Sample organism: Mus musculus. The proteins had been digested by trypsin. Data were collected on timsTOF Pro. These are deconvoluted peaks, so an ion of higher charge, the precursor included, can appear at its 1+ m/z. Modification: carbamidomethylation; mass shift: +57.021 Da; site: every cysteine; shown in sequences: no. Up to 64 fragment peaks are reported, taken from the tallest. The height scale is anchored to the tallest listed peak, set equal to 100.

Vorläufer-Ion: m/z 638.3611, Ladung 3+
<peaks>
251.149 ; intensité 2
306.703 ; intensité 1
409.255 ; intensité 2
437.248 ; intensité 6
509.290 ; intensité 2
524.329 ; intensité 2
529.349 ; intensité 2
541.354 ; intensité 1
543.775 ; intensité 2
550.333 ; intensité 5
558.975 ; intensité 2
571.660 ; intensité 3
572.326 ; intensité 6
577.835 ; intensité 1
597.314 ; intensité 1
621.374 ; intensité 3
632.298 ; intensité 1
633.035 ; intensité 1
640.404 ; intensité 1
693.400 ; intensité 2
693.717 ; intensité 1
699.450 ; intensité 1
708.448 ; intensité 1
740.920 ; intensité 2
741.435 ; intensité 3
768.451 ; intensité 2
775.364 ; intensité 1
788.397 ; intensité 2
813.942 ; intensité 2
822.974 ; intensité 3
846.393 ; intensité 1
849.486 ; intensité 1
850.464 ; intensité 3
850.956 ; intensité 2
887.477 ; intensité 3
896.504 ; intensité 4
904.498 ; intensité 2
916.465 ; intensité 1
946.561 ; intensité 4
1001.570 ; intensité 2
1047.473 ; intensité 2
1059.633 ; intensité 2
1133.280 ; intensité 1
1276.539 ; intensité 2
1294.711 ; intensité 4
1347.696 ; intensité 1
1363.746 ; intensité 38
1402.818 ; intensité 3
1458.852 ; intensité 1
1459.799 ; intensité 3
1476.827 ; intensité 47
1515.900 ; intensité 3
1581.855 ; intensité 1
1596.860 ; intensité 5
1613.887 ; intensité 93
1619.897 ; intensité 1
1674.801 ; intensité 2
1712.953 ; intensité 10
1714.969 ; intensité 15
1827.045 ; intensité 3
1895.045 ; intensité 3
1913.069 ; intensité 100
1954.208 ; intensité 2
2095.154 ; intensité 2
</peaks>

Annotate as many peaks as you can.
251.149  int HL
306.703  y5^2+
409.255  a4
437.248  b4
509.290  y8^2+
524.329  y4-NH3
541.354  y4
550.333  b5
571.660  y14^3+
621.374  b6
741.435  y6
768.451  b7
887.477  y7-NH3
896.504  b8
904.498  y7
1363.746  y11
1459.799  y12-NH3
1476.827  y12
1596.860  y13-NH3
1613.887  y13
1712.953  y14
1913.069  parent

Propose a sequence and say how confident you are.
#1 SLVHLAFQIYEALRPR (99%)